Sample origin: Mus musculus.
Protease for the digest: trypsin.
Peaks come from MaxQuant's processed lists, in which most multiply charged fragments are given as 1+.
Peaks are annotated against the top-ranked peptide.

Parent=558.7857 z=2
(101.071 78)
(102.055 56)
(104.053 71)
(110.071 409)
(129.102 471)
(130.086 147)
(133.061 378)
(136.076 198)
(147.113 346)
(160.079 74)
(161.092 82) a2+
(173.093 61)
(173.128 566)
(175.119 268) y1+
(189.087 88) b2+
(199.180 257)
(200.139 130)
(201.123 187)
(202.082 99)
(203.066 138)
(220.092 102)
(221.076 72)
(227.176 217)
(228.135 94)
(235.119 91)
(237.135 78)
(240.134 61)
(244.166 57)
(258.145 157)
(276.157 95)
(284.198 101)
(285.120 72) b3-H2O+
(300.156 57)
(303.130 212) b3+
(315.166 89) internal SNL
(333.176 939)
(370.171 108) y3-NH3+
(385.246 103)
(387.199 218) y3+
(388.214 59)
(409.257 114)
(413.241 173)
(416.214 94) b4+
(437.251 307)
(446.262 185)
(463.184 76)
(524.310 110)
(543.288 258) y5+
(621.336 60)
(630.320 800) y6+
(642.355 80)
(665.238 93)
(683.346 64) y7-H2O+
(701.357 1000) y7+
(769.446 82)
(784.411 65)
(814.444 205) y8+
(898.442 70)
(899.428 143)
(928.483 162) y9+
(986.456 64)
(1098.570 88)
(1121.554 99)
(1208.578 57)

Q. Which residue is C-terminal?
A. R, that is, arginine.

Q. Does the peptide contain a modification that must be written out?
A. No, there is none to report.

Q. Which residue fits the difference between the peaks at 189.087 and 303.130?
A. The residue mass of asparagine (N) is 114.043, which matches the gap of 114.043.

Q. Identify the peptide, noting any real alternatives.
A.
  TSNLASGVPDR, almost certain, 99%

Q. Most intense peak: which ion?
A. The annotation at m/z 701.357 is y7+, which stands for the last 7 residues (ASGVPDR), charge 1+.

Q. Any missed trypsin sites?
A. It has none.